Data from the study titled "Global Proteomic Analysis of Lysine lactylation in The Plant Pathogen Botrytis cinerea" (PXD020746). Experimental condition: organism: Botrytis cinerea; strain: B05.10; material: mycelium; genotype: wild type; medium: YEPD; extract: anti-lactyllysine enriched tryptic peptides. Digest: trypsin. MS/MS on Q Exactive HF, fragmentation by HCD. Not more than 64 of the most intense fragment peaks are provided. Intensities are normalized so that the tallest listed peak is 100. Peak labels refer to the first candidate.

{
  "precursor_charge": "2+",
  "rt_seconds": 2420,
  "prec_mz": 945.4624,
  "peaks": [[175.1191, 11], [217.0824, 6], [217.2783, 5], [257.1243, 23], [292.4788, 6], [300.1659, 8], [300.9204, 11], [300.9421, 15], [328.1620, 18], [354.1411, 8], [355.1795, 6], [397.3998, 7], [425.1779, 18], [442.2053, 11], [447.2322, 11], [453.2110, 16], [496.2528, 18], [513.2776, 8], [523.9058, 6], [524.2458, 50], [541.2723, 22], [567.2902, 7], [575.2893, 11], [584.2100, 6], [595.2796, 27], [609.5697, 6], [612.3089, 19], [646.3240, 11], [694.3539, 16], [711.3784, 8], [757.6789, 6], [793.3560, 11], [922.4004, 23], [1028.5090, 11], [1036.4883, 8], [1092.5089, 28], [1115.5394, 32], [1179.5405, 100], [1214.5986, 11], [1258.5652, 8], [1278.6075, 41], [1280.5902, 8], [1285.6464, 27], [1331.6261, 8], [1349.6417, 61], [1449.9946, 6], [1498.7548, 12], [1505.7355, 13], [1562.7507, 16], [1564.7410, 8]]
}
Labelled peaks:
| m/z | ion |
|---|---|
| 175.1191 | y1 +R |
| 447.2322 | y4 +NSA |
| 575.2893 | y5 +Q |
| 646.3240 | y6 +A |
| 793.3560 | y7 +M[Oxidation] |
| 922.4004 | y8 +E |
| 1092.5089 | y10 +GL |
| 1179.5405 | y11 +S |
| 1278.6075 | y12 +V |
| 1349.6417 | y13 +A |
| 1505.7355 | y15 +GV |
| 1562.7507 | y16 +G |
| 257.1243 | b3 +AAN |
| 328.1620 | b4 +A |
| 442.2053 | b6 +GG |
| 541.2723 | b7 +V |
| 612.3089 | b8 +A |
| 711.3784 | b9 +V |
| 1028.5090 | y10-CH4SO |
| 1115.5394 | y11-CH4SO |
| 1285.6464 | y13-CH4SO |
| 1331.6261 | y13-H2O |
| 1498.7548 | y16-CH4SO |
| 425.1779 | b6-NH3 |
| 524.2458 | b7-NH3 |
| 595.2796 | b8-NH3 |
| 694.3539 | b9-NH3 |
| 300.1659 | a4 |
| 513.2776 | a7 |
Sequences that fit: {"AANAGGVAVSGLEM[Oxidation]AQNSAR": 0.99}
Modifications: oxidation on M14; Molecular formula: C75H128N26O29S; Precursor error: +2.2 ppm; Intensity explained: 79%; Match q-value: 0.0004; Observed mass: 1888.910 Da; Order taken from the database: A1-N3, G11-L12, N17-A19